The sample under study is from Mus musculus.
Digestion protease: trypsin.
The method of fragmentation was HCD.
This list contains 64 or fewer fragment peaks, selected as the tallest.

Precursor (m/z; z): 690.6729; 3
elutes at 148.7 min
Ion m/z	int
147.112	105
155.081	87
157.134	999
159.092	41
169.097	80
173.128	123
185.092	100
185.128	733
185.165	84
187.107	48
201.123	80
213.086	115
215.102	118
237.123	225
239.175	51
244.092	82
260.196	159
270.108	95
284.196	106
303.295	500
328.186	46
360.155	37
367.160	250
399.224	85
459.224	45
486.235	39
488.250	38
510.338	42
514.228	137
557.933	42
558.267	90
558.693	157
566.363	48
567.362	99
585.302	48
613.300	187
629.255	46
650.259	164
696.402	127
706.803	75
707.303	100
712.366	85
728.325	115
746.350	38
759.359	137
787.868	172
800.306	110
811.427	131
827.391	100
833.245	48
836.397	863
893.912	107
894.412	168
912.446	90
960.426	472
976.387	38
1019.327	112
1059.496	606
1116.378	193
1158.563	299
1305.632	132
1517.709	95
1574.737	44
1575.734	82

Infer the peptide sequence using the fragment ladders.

Precursor neutral mass is 2068.997 Da (m/z 690.6729, charge state 3+).

y series (read from the C-terminus; start 19.018, water plus a proton):
y1 147.112: +128.094 = K
y2 260.196: +113.084 = L/I
y4 510.338: +250.142 = a gap that could be H + L/I
y5 567.362: +57.024 = G
y6 696.402: +129.040 = E
y7 811.427: +115.025 = D
y8 960.426: +148.999 = C(+45.99)
y9 1059.496: +99.070 = V
y10 1158.563: +99.067 = V
y11 1305.632: +147.069 = F
y13 1517.709: +212.077 = a gap that could be D + P
y14 1574.737: +57.028 = G
Whole peptide (MH+) minus the last y ion: 495.27 = a gap, not read here

Reading from the N-terminal end, the b series starts at a proton (1.007):
b2 185.128: +184.121 = a gap that could be A + L/I
b3 284.196: +99.068 = V
b4 399.224: +115.028 = D
b 912.446: +513.222 = a gap, not read here

b 399.224 plus y 1574.737 differs from the neutral mass plus two protons by 97.05 = P

What the steps support is (184.121 Da)VDPG(212.077 Da)FVVC[Methylthio]DEG(250.142 Da)LK; they leave the rest open. Each L may be isoleucine.

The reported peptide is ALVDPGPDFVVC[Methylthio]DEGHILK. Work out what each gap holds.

The gap of 184.121 is AL, calculated 184.121.
The gap of 212.077 is PD, calculated 212.080.
The gap of 250.142 is HI, calculated 250.143.
Its calculated mass is 2068.996 Da, and the precursor gives 2068.997.

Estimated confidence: 0.99
Ions assigned:
ion	m/z
y1	147.11
int. PG	155.08
a2	157.13
int. DP-CO	185.09
b2	185.13
int. VD-CO	187.11
int. DP	213.09
int. VD	215.10
y2	260.20
int. DPG	270.11
b3	284.20
int. LVD	328.19
int. PDF	360.16
int. DPGP	367.16
b4	399.22
int. PDFV	459.22
y4	510.34
int. PGPDF	514.23
y5	567.36
int. PGPDFV	613.30
y6	696.40
y13(2+)	759.36
y14(2+)	787.87
y7	811.43
y15-H2O(2+)	827.39
y15(2+)	836.40
y16(2+)	893.91
y16(2+)+i	894.41
b9	912.45
y8	960.43
y9	1059.50
y10	1158.56
y11	1305.63
y13	1517.71
y14	1574.74
y14+i	1575.73